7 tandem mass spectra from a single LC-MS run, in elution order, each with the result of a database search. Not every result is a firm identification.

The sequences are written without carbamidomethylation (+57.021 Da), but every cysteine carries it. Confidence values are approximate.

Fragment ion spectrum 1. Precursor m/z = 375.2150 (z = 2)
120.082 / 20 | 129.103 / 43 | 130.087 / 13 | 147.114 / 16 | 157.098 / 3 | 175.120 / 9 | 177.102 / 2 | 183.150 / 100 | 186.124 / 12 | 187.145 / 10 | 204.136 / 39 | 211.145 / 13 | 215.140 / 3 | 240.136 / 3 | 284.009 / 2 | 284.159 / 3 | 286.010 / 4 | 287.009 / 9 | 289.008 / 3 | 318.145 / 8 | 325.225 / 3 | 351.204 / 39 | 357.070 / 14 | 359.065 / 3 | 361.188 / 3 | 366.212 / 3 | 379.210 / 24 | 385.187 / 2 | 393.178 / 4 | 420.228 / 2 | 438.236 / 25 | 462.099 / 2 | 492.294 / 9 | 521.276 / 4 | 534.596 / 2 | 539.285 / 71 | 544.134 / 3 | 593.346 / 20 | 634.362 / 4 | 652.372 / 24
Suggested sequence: PITSFGK
Confidence: 99%
Other possibilities: none in contention
PTMs: none
Elemental formula: C35H56N8O10
Precursor error: +4.7 ppm
Bond coverage: 6 of 6
Fragment annotation: {"immonium F": 120.082, "y1-H2O": 129.103, "y1-NH3": 130.087, "y1": 147.114, "a2": 183.150, "y2-H2O": 186.124, "IT-CO internal": 187.145, "y2": 204.136, "b2": 211.145, "IT internal": 215.140, "y3": 351.204, "p-H2O^2": 366.212, "TSFG internal": 393.178, "y4-H2O": 420.228, "y4": 438.236, "y5-H2O": 521.276, "y5": 539.285, "y6-H2O": 634.362, "y6": 652.372}

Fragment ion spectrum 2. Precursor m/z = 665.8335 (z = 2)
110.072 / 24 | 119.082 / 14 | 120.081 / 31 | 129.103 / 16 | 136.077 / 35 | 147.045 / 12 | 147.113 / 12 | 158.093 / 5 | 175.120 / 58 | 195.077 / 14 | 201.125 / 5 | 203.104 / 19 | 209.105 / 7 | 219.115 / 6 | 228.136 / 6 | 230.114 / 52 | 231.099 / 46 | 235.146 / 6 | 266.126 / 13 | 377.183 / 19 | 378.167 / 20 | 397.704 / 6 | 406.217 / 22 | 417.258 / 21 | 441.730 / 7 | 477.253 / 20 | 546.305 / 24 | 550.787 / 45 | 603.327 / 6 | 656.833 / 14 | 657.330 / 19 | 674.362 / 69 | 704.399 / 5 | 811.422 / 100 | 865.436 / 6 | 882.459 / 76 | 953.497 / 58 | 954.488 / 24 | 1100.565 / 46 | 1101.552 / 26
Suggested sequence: TQ[Deamidated]FAAHQENKR
Confidence: 90%
Other possibilities: TQFAAHQENKR isolated at M+1, probability 5%
PTMs: deamidation on Q2
Elemental formula: C56H87N19O19
Precursor error: +7.4 ppm
Bond coverage: 8 of 10
Fragment annotation (top candidate): {"immonium H": 110.072, "immonium F": 120.081, "y1-NH3": 158.093, "y1": 175.120, "a2": 203.104, "AH internal": 209.105, "FA internal": 219.115, "b2": 231.099, "HQ internal": 266.126, "b3": 378.167, "y6-NH3^2": 397.704, "y6^2": 406.217, "y3": 417.258, "y7^2": 441.730, "y8^2": 477.253, "y4": 546.305, "y9^2": 550.787, "p-H2O^2": 656.833, "y5-NH3": 657.330, "y5": 674.362, "y6": 811.422, "y7-NH3": 865.436, "y7": 882.459, "y8": 953.497, "y9": 1100.565}

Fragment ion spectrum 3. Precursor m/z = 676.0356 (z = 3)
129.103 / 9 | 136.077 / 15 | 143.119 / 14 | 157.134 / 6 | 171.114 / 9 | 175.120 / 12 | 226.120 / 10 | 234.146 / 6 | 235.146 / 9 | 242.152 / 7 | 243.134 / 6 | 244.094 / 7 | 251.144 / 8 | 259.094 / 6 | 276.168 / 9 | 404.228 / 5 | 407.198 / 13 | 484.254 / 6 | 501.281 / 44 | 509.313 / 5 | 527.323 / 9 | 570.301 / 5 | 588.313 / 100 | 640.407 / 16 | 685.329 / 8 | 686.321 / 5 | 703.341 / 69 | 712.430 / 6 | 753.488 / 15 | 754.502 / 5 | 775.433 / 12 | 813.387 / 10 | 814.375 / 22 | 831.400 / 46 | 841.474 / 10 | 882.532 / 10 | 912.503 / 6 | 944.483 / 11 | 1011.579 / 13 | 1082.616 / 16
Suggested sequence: AVDKLLLEEALQDSPQTR
Confidence: 99%
Other possibilities: none in contention
PTMs: none
Elemental formula: C87H148N24O31
Precursor error: +5.3 ppm
Bond coverage: 14 of 17
Fragment annotation: {"a2": 143.119, "b2": 171.114, "y1": 175.120, "PQ internal": 226.120, "LQ internal": 242.152, "LE internal": 243.134, "QD internal": 244.094, "y4^2": 251.144, "EE internal": 259.094, "y2": 276.168, "y3": 404.228, "y7-H2O^2": 407.198, "y4-NH3": 484.254, "y4": 501.281, "b5-H2O": 509.313, "b5": 527.323, "y5-H2O": 570.301, "y5": 588.313, "b6": 640.407, "y6-H2O": 685.329, "y6": 703.341, "b7": 753.488, "y7-H2O": 813.387, "y7-NH3": 814.375, "y7": 831.400, "b8": 882.532, "y8": 944.483, "b9": 1011.579, "b10": 1082.616}

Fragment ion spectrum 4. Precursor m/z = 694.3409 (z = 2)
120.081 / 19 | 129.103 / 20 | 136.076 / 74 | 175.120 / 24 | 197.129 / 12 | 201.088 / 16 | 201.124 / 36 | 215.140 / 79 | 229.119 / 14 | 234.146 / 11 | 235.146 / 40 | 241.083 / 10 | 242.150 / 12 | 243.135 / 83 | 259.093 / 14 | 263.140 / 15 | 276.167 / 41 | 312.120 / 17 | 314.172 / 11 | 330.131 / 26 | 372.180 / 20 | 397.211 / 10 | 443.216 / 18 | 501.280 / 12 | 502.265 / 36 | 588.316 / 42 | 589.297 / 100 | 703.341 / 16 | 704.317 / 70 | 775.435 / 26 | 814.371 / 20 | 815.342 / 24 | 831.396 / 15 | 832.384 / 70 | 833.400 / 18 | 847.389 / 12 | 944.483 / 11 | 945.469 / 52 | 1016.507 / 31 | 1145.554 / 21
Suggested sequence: LEEALQDSPQ[Deamidated]TR
Confidence: 65%
Other possibilities: LEEALQ[Deamidated]DSPQTR, probability 30%
Fragment annotation (top candidate): {"y1": 175.120, "EA internal": 201.088, "a2": 215.140, "EE-H2O internal": 241.083, "LQ internal": 242.150, "b2": 243.135, "EE internal": 259.093, "y2": 276.167, "EEA-H2O internal": 312.120, "EAL internal": 314.172, "EEA internal": 330.131, "b3": 372.180, "b4": 443.216, "y4": 502.265, "y5": 589.297, "y7-H2O": 814.371, "y7": 832.384, "y8": 945.469, "y9": 1016.507, "y10": 1145.554}

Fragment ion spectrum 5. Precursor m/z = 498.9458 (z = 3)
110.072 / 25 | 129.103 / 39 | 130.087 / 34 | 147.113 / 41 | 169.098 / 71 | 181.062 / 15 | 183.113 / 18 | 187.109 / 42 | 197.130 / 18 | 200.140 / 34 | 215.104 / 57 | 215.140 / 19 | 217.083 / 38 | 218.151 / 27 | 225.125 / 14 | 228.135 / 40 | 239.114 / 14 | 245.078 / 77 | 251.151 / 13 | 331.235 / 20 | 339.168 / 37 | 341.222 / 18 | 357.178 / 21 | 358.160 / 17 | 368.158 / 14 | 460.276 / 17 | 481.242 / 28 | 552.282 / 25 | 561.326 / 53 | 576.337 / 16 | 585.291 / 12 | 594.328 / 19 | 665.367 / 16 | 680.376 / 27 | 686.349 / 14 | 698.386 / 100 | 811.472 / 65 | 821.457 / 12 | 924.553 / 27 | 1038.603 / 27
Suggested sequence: VDELNLLHTELAK
Confidence: 99%
Other possibilities: none in contention
PTMs: none
Elemental formula: C66H111N17O22
Precursor error: +4.4 ppm
Bond coverage: 10 of 12
Fragment annotation: {"immonium H": 110.072, "y1-H2O": 129.103, "y1-NH3": 130.087, "y1": 147.113, "a2": 187.109, "y2-H2O": 200.140, "b2": 215.104, "DE-CO internal": 217.083, "y2": 218.151, "LN internal": 228.135, "HT internal": 239.114, "DE internal": 245.078, "LH internal": 251.151, "y3": 331.235, "ELN-H2O internal": 339.168, "LNL internal": 341.222, "ELN internal": 357.178, "DEL internal": 358.160, "HTE internal": 368.158, "y4": 460.276, "LHTE internal": 481.242, "y5": 561.326, "y6-H2O": 680.376, "y6": 698.386, "y7": 811.472, "y8": 924.553, "y9": 1038.603}

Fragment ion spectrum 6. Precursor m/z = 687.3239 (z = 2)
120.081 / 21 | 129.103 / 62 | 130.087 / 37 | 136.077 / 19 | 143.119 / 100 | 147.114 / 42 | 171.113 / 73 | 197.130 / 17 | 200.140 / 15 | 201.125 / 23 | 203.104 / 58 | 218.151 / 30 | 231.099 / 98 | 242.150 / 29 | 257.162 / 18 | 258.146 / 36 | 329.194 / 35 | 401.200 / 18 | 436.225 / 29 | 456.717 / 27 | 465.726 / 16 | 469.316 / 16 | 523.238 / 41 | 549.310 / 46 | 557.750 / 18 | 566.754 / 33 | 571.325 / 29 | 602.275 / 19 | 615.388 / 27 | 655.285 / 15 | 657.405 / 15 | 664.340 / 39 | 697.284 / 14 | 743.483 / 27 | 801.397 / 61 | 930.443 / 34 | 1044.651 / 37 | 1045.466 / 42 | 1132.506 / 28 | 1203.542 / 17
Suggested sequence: GLASN[Deamidated]EHDLSMAK
Confidence: 99%
Other possibilities: none in contention
PTMs: deamidation on N5
Elemental formula: C56H92N16O22S
Precursor error: +2.9 ppm
Bond coverage: 10 of 12
Fragment annotation: {"y1-H2O": 129.103, "y1-NH3": 130.087, "a2": 143.119, "y1": 147.114, "b2": 171.113, "y2-H2O": 200.140, "y2-NH3": 201.125, "y2": 218.151, "b3": 242.150, "y7^2": 401.200, "y4": 436.225, "y8-H2O^2": 456.717, "y8^2": 465.726, "y9^2": 523.238, "y5": 549.310, "y10-H2O^2": 557.750, "y10^2": 566.754, "y11^2": 602.275, "y6": 664.340, "y7": 801.397, "y8": 930.443, "y9": 1045.466, "y10": 1132.506, "y11": 1203.542}

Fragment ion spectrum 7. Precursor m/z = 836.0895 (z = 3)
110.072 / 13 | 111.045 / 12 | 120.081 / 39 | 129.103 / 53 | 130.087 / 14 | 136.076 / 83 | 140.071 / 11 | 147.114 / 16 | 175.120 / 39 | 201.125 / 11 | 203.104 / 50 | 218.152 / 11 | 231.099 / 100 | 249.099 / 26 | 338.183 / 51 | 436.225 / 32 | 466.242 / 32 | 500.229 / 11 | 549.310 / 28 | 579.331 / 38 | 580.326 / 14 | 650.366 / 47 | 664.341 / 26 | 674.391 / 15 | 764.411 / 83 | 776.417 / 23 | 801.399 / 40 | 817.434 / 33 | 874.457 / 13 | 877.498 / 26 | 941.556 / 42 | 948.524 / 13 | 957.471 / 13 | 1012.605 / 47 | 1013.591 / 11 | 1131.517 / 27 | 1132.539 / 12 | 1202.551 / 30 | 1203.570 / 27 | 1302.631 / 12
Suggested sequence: TEVSTLKDLFGLASNEHDLSMAK
Confidence: 90%
Other possibilities: none in contention
PTMs: none
Elemental formula: C108H176N28O38S
Precursor error: +1.8 ppm
Bond coverage: 10 of 22
Fragment annotation: {"immonium H": 110.072, "immonium F": 120.081, "y1-H2O": 129.103, "y1-NH3": 130.087, "y1": 147.114, "y2-NH3": 201.125, "a2": 203.104, "y2": 218.152, "b2": 231.099, "y4": 436.225, "y5": 549.310, "y6": 664.341, "y7": 801.399, "b8": 874.457, "y10": 1131.517, "y11": 1202.551}

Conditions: Taxon: Homo sapiens. Fragmented by HCD.